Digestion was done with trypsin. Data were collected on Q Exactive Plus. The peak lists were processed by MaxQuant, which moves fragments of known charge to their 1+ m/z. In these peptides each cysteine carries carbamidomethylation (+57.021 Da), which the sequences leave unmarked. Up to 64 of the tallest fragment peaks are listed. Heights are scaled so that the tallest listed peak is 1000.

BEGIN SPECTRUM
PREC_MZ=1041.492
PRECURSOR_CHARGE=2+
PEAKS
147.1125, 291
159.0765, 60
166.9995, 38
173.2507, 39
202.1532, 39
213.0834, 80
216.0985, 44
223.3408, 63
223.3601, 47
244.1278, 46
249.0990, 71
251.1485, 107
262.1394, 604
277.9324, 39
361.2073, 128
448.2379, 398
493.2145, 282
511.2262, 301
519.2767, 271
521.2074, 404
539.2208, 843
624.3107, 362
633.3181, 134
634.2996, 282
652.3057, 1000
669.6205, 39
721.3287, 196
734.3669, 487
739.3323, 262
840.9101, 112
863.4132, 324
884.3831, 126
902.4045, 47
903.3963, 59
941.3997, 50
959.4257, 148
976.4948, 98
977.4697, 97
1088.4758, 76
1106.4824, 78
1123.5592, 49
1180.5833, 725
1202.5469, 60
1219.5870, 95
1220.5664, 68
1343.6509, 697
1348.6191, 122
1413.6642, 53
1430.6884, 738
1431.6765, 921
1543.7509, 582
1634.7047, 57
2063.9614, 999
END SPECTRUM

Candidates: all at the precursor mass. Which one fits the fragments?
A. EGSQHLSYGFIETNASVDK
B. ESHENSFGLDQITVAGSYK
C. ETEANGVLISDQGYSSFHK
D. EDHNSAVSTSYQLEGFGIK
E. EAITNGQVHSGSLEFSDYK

Answer: A
Tally of matched b and y ions: 23 for A, 1 for B, 1 for C, 2 for D and 1 for E.

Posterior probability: 0.99
Peak assignments:
ion	m/z
b6	652.31
b13-H2O	1431.68
b5	539.22
y13	1430.69
y11	1180.58
y12	1343.65
y2	262.14
y14	1543.75
y7	734.37
b5-H2O	521.21
y4	448.24
a6	624.31
y8	863.41
a5	511.23
y1	147.11
b6-H2O	634.30
y5	519.28
b7	739.33
b7-H2O	721.33
b9	959.43
y6	633.32
y3	361.21
b8-H2O	884.38
b12	1348.62
y15^2	840.91
internal HL	251.15
y9	976.49
b11	1219.59
b10	1106.48
b10-H2O	1088.48
b11-NH3	1202.55
a2	159.08
y13-NH3	1413.66
b9-H2O	941.40
y10	1123.56
b8	902.40
y2-H2O	244.13
internal SQ	216.10